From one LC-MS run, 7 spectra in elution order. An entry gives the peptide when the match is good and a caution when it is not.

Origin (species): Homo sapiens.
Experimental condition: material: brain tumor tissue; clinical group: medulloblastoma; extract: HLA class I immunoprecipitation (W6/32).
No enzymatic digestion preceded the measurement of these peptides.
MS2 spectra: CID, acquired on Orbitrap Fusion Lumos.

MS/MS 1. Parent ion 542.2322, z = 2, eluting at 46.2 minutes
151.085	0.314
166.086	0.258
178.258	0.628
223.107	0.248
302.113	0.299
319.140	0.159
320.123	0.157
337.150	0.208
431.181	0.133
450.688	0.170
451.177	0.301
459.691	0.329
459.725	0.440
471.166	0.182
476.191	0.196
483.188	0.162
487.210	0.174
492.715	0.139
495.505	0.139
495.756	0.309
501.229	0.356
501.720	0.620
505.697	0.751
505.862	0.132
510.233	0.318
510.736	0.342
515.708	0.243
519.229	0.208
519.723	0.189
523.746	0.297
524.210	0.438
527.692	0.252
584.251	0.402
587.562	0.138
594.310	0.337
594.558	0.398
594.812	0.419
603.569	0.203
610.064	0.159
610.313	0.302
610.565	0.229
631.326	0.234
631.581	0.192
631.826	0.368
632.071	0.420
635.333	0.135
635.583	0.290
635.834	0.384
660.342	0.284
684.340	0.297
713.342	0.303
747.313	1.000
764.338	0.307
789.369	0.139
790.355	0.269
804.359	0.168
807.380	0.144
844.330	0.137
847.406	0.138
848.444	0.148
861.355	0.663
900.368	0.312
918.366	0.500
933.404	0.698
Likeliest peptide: M(ox)EGHLYNGF, secure, 99%
Formula: C48H66N12O15S
Matched intensity: 31%
Observed mass: 1082.450 Da
Matched peaks:
151.085	0.314 "?"
166.086	0.258 "y1"
178.258	0.628 "?"
223.107	0.248 "y2"
302.113	0.299 "?"
319.140	0.159 "y3-H2O"
320.123	0.157 "y3-NH3"
337.150	0.208 "y3"
431.181	0.133 "b7^2"
450.688	0.170 "b8-H2O^2"
451.177	0.301 "b8-NH3^2"
459.691	0.329 "b8^2"
459.725	0.440 "?"
471.166	0.182 "b4"
476.191	0.196 "?"
483.188	0.162 "y4-NH3"
487.210	0.174 "?"
492.715	0.139 "?"
495.505	0.139 "?"
495.756	0.309 "?"
501.229	0.356 "?"
501.720	0.620 "?"
505.697	0.751 "?"
505.862	0.132 "?"
510.233	0.318 "parent-CH4SO^2"
510.736	0.342 "parent-CH4SO^2 13C"
515.708	0.243 "?"
519.229	0.208 "?"
519.723	0.189 "?"
523.746	0.297 "?"
524.210	0.438 "?"
527.692	0.252 "?"
584.251	0.402 "b5"
587.562	0.138 "?"
594.310	0.337 "?"
594.558	0.398 "?"
594.812	0.419 "?"
603.569	0.203 "?"
610.064	0.159 "?"
610.313	0.302 "?"
610.565	0.229 "?"
631.326	0.234 "?"
631.581	0.192 "?"
631.826	0.368 "?"
632.071	0.420 "?"
635.333	0.135 "?"
635.583	0.290 "?"
635.834	0.384 "?"
660.342	0.284 "?"
684.340	0.297 "?"
713.342	0.303 "?"
747.313	1.000 "b6"
764.338	0.307 "?"
789.369	0.139 "?"
790.355	0.269 "y7-NH3"
804.359	0.168 "?"
807.380	0.144 "y7"
844.330	0.137 "b7-NH3"
847.406	0.138 "?"
848.444	0.148 "?"
861.355	0.663 "b7"
900.368	0.312 "b8-H2O"
918.366	0.500 "?"
933.404	0.698 "?"

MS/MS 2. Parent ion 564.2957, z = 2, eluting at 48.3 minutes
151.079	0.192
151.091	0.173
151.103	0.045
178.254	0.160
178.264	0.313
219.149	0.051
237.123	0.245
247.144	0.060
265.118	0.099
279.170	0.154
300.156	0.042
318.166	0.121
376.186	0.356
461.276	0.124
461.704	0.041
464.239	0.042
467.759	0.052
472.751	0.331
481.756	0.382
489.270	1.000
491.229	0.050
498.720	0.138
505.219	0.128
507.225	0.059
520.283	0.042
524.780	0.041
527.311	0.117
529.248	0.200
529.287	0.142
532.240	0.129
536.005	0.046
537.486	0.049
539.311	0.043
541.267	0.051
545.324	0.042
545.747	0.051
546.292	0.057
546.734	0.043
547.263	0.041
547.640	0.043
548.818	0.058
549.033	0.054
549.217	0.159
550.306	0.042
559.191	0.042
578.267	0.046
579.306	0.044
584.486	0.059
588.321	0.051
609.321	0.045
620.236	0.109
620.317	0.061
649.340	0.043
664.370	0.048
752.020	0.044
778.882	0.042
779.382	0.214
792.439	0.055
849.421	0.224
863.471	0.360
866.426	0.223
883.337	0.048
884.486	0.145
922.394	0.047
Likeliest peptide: TYAQRTQLF, secure, 99%
Formula: C51H78N14O15
Matched intensity: 25%
Observed mass: 1126.577 Da
Matched peaks:
151.079	0.192 "?"
151.091	0.173 "?"
151.103	0.045 "?"
178.254	0.160 "?"
178.264	0.313 "?"
219.149	0.051 "?"
237.123	0.245 "a2"
247.144	0.060 "?"
265.118	0.099 "b2"
279.170	0.154 "y2"
300.156	0.042 "?"
318.166	0.121 "?"
376.186	0.356 "?"
461.276	0.124 "?"
461.704	0.041 "?"
464.239	0.042 "?"
467.759	0.052 "?"
472.751	0.331 "b8-H2O^2"
481.756	0.382 "b8^2"
489.270	1.000 "?"
491.229	0.050 "?"
498.720	0.138 "?"
505.219	0.128 "?"
507.225	0.059 "?"
520.283	0.042 "?"
524.780	0.041 "?"
527.311	0.117 "?"
529.248	0.200 "?"
529.287	0.142 "?"
532.240	0.129 "?"
536.005	0.046 "?"
537.486	0.049 "?"
539.311	0.043 "?"
541.267	0.051 "?"
545.324	0.042 "?"
545.747	0.051 "?"
546.292	0.057 "?"
546.734	0.043 "?"
547.263	0.041 "?"
547.640	0.043 "?"
548.818	0.058 "?"
549.033	0.054 "?"
549.217	0.159 "?"
550.306	0.042 "?"
559.191	0.042 "?"
578.267	0.046 "?"
579.306	0.044 "?"
584.486	0.059 "?"
588.321	0.051 "?"
609.321	0.045 "?"
620.236	0.109 "?"
620.317	0.061 "b5"
649.340	0.043 "?"
664.370	0.048 "y5"
752.020	0.044 "?"
778.882	0.042 "?"
779.382	0.214 "?"
792.439	0.055 "y6"
849.421	0.224 "b7"
863.471	0.360 "y7"
866.426	0.223 "?"
883.337	0.048 "?"
884.486	0.145 "?"
922.394	0.047 "?"

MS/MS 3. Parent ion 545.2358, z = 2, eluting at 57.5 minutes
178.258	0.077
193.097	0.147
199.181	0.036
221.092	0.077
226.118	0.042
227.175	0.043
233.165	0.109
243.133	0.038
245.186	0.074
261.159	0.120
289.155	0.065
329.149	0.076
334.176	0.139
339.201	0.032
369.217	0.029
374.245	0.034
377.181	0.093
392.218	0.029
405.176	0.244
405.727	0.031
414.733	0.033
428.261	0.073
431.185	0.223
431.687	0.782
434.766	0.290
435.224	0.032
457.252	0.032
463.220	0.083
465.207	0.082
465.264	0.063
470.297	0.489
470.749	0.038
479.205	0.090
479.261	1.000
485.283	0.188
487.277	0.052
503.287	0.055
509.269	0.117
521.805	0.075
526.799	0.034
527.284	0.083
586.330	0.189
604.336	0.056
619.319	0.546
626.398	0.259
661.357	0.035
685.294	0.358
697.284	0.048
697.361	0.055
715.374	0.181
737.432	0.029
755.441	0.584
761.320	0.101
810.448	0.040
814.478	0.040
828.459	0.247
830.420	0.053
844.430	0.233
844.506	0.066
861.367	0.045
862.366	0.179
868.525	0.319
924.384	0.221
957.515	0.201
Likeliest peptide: SGPYGGGGQYF, probable, 90%
Formula: C50H64N12O16
Matched intensity: 11%
Observed mass: 1088.457 Da
Matched peaks:
178.258	0.077 "?"
193.097	0.147 "?"
199.181	0.036 "?"
221.092	0.077 "?"
226.118	0.042 "?"
227.175	0.043 "?"
233.165	0.109 "?"
243.133	0.038 "?"
245.186	0.074 "?"
261.159	0.120 "?"
289.155	0.065 "?"
329.149	0.076 "y2"
334.176	0.139 "?"
339.201	0.032 "?"
369.217	0.029 "?"
374.245	0.034 "?"
377.181	0.093 "a4"
392.218	0.029 "?"
405.176	0.244 "b4"
405.727	0.031 "?"
414.733	0.033 "?"
428.261	0.073 "?"
431.185	0.223 "?"
431.687	0.782 "?"
434.766	0.290 "?"
435.224	0.032 "?"
457.252	0.032 "?"
463.220	0.083 "?"
465.207	0.082 "?"
465.264	0.063 "?"
470.297	0.489 "?"
470.749	0.038 "?"
479.205	0.090 "?"
479.261	1.000 "?"
485.283	0.188 "?"
487.277	0.052 "?"
503.287	0.055 "?"
509.269	0.117 "?"
521.805	0.075 "?"
526.799	0.034 "?"
527.284	0.083 "?"
586.330	0.189 "?"
604.336	0.056 "?"
619.319	0.546 "?"
626.398	0.259 "?"
661.357	0.035 "?"
685.294	0.358 "y7"
697.284	0.048 "?"
697.361	0.055 "?"
715.374	0.181 "?"
737.432	0.029 "?"
755.441	0.584 "?"
761.320	0.101 "b9"
810.448	0.040 "?"
814.478	0.040 "?"
828.459	0.247 "?"
830.420	0.053 "?"
844.430	0.233 "?"
844.506	0.066 "?"
861.367	0.045 "?"
862.366	0.179 "?"
868.525	0.319 "?"
924.384	0.221 "b10"
957.515	0.201 "?"

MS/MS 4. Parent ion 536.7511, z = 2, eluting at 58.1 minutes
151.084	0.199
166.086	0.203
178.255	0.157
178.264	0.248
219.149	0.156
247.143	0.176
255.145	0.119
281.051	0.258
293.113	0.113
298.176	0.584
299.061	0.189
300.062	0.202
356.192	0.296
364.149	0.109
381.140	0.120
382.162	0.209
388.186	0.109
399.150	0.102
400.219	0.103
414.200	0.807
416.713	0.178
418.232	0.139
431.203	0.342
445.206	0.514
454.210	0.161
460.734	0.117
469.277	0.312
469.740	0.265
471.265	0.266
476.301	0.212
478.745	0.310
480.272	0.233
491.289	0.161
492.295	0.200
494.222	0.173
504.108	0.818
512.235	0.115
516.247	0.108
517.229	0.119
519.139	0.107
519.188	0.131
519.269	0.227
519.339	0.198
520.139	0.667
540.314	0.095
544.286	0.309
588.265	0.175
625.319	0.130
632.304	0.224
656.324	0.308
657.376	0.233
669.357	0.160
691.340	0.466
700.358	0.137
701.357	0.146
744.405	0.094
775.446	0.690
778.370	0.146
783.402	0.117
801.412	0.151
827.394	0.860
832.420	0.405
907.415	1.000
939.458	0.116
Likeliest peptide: no reliable match
Observed mass: 1071.488 Da

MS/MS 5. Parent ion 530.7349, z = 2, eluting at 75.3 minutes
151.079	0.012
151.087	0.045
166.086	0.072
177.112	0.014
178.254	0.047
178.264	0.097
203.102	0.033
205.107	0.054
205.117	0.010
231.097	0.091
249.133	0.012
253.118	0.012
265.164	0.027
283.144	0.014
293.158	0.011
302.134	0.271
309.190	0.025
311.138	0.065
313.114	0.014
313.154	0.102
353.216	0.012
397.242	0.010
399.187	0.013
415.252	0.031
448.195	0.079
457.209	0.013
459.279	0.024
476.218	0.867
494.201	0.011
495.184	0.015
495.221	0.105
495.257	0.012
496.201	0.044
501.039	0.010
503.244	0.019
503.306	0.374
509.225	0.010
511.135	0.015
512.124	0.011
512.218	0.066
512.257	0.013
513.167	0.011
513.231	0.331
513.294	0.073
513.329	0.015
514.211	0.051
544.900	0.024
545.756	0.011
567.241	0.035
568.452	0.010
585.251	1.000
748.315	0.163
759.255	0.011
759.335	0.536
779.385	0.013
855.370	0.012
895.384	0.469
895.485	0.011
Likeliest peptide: TEAPGEYFF, secure, 99%
Formula: C51H65N9O16
Matched intensity: 67%
Observed mass: 1059.455 Da
Matched peaks:
151.079	0.012 "?"
151.087	0.045 "?"
166.086	0.072 "y1"
177.112	0.014 "?"
178.254	0.047 "?"
178.264	0.097 "?"
203.102	0.033 "a2"
205.107	0.054 "?"
205.117	0.010 "?"
231.097	0.091 "b2"
249.133	0.012 "?"
253.118	0.012 "?"
265.164	0.027 "?"
283.144	0.014 "internal YF-CO"
293.158	0.011 "?"
302.134	0.271 "b3"
309.190	0.025 "?"
311.138	0.065 "internal YF"
313.114	0.014 "?"
313.154	0.102 "y2"
353.216	0.012 "?"
397.242	0.010 "?"
399.187	0.013 "b4"
415.252	0.031 "?"
448.195	0.079 "?"
457.209	0.013 "?"
459.279	0.024 "?"
476.218	0.867 "y3"
494.201	0.011 "?"
495.184	0.015 "?"
495.221	0.105 "?"
495.257	0.012 "?"
496.201	0.044 "?"
501.039	0.010 "?"
503.244	0.019 "?"
503.306	0.374 "?"
509.225	0.010 "?"
511.135	0.015 "?"
512.124	0.011 "?"
512.218	0.066 "?"
512.257	0.013 "?"
513.167	0.011 "?"
513.231	0.331 "?"
513.294	0.073 "?"
513.329	0.015 "?"
514.211	0.051 "?"
544.900	0.024 "?"
545.756	0.011 "?"
567.241	0.035 "b6-H2O"
568.452	0.010 "?"
585.251	1.000 "b6"
748.315	0.163 "b7"
759.255	0.011 "?"
759.335	0.536 "y6"
779.385	0.013 "?"
855.370	0.012 "?"
895.384	0.469 "b8"
895.485	0.011 "?"

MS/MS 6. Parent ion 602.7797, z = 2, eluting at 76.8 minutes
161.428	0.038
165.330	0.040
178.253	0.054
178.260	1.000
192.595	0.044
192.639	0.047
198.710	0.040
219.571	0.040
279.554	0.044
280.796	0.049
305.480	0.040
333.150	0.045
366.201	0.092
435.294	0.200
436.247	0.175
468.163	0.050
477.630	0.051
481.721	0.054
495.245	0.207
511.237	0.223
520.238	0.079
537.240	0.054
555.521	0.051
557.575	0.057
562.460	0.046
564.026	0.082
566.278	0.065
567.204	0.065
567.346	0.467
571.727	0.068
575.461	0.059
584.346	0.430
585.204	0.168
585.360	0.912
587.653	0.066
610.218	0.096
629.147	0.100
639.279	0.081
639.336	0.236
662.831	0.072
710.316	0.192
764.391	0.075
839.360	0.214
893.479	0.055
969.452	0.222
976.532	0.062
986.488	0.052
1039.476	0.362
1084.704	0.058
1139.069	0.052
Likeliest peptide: AEFQYAETVF, probable, 90%
Formula: C57H77N11O18
Matched intensity: 17%
Observed mass: 1203.545 Da
Matched peaks:
161.428	0.038 "?"
165.330	0.040 "?"
178.253	0.054 "?"
178.260	1.000 "?"
192.595	0.044 "?"
192.639	0.047 "?"
198.710	0.040 "?"
219.571	0.040 "?"
279.554	0.044 "?"
280.796	0.049 "?"
305.480	0.040 "?"
333.150	0.045 "?"
366.201	0.092 "y3"
435.294	0.200 "?"
436.247	0.175 "?"
468.163	0.050 "?"
477.630	0.051 "?"
481.721	0.054 "?"
495.245	0.207 "y4"
511.237	0.223 "?"
520.238	0.079 "?"
537.240	0.054 "?"
555.521	0.051 "?"
557.575	0.057 "?"
562.460	0.046 "?"
564.026	0.082 "?"
566.278	0.065 "y5"
567.204	0.065 "?"
567.346	0.467 "?"
571.727	0.068 "?"
575.461	0.059 "?"
584.346	0.430 "?"
585.204	0.168 "?"
585.360	0.912 "?"
587.653	0.066 "?"
610.218	0.096 "?"
629.147	0.100 "?"
639.279	0.081 "b5"
639.336	0.236 "?"
662.831	0.072 "?"
710.316	0.192 "b6"
764.391	0.075 "?"
839.360	0.214 "b7"
893.479	0.055 "?"
969.452	0.222 "?"
976.532	0.062 "?"
986.488	0.052 "?"
1039.476	0.362 "b9"
1084.704	0.058 "?"
1139.069	0.052 "?"

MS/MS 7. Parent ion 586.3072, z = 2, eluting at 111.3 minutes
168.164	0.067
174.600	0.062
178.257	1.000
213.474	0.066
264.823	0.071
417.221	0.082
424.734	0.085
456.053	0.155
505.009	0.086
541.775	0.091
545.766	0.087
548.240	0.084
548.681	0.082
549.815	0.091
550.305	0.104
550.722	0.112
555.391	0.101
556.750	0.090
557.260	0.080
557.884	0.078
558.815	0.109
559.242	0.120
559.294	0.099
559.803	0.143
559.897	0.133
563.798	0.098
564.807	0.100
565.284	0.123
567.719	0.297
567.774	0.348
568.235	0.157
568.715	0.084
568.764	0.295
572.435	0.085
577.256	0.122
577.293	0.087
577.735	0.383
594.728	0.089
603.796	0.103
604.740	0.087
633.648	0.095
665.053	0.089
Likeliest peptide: no reliable match
Observed mass: 1170.600 Da